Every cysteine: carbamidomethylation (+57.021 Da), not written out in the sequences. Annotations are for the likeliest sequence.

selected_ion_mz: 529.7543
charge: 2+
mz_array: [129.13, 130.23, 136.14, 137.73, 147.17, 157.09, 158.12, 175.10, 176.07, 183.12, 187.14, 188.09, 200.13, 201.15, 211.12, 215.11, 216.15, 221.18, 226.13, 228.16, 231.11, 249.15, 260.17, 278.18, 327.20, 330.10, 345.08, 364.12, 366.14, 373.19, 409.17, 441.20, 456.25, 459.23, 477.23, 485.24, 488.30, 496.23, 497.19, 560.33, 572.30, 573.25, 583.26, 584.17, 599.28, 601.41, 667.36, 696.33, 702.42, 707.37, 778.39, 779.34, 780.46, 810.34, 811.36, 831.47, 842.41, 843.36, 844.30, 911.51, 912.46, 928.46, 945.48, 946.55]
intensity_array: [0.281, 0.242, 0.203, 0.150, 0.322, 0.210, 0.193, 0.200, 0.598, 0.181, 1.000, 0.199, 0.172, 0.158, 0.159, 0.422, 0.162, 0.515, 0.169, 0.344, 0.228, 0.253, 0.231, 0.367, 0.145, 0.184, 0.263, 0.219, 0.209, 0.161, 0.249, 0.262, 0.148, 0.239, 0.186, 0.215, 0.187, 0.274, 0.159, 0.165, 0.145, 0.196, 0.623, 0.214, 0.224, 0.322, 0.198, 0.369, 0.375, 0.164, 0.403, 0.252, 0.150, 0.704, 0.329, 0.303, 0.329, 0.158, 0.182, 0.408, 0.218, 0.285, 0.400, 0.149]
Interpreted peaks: y1 at 147.17 | y2 at 278.18 | y3 at 409.17 | y4 at 496.23 | y5 at 583.26 | y6 at 696.33 | y7 at 810.34 | y8 at 911.51 | y8^2 at 456.25 | b2 at 249.15 | y1-H2O at 129.13 | y2-H2O at 260.17 | b2-H2O at 231.11 | b3-H2O at 345.08 | b4-NH3 at 459.23 | a2 at 221.18 | y5 isotope at 584.17 | y7 isotope at 811.36
Possible identities:
* FTNLSSMMK | 99%
Chemical formula: C45H75N11O14S2; Monoisotopic mass: 1057.4936 Da; Mass error: +0.4 ppm; Explained intensity: 35%; Bonds covered: 8 of 8; Neutral mass: 1057.494 Da; Stretches of unproven order: none

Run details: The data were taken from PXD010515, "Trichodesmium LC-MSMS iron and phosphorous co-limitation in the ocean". This sample is of Trichodesmium erythraeum IMS101 origin. Digestion: trypsin. Spectra were acquired on Orbitrap Fusion. Fragment m/z values are accurate only to about 0.5.